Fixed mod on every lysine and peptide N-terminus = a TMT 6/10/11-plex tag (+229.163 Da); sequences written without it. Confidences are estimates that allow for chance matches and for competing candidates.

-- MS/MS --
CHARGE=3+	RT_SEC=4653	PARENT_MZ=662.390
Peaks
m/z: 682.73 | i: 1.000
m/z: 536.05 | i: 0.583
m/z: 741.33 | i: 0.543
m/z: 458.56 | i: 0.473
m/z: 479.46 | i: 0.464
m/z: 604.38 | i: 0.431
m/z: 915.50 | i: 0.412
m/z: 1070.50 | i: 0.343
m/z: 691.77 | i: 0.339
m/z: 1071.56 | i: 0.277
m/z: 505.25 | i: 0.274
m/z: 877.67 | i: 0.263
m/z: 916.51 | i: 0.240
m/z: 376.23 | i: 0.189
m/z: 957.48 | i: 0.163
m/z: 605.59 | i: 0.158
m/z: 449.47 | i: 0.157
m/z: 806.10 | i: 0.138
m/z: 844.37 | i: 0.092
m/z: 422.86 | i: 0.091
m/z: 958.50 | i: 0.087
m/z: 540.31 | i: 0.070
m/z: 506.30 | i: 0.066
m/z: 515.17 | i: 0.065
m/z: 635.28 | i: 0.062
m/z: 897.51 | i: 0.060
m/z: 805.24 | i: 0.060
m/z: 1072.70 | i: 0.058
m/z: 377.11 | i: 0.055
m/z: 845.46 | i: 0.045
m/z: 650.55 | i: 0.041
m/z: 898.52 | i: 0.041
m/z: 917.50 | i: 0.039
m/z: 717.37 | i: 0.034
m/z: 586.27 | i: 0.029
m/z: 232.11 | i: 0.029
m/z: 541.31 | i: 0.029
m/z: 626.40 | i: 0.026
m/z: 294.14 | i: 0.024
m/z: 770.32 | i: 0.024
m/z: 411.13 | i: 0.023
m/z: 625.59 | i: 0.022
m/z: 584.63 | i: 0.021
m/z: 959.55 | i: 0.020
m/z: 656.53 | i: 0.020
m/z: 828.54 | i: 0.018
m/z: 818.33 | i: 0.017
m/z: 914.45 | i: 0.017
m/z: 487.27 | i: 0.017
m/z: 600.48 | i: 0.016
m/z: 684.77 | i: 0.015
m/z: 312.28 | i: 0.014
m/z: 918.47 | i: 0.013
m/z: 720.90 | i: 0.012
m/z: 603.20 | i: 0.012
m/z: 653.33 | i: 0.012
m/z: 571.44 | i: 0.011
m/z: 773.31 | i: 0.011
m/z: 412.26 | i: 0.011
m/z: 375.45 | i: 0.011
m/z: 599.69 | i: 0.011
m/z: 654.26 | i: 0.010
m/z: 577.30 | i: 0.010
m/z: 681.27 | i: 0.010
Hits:
1. DDVDVALLPTIVEK (confidence 0.99)
Mods: only the fixed ones; Formula: C84[13C]8H155N17[15N]2O28; Explained intensity: 67%; From protein: PAX3- and PAX7-binding protein 1 (PAXBP1, Q9Y5B6); Taxon: Homo sapiens; Order not fixed by the main ion series: D1-A6, P9-T10
Assignments: 376.23 (y_1), 505.25 (y_2), 604.38 (y_3), 717.37 (y_4), 915.50 (y_6), 458.56 (y_6++), 844.37 (b_6), 422.86 (b_6++), 957.48 (b_7), 479.46 (b_7++), 1070.50 (b_8), 536.05 (b_8++), 691.77 (b_11++), 741.33 (b_12++), 586.27 (y_3-H2O), 897.51 (y_6-H2O), 377.11 (y_1 isotope), 506.30 (y_2 isotope), 845.46 (b_6 isotope), 916.51 (y_6 isotope), 958.50 (b_7 isotope), 1071.56 (b_8 isotope)

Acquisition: Species of origin: Homo sapiens. Recorded for this sample: material: nuclear lysate; extract: streptavidin enrichment of biotin-tagged chromatin proteins. Digestion enzyme: trypsin. Fragmentation: CID; instrument: LTQ Orbitrap. Fragment masses are of low resolution, good to about 0.5 m/z.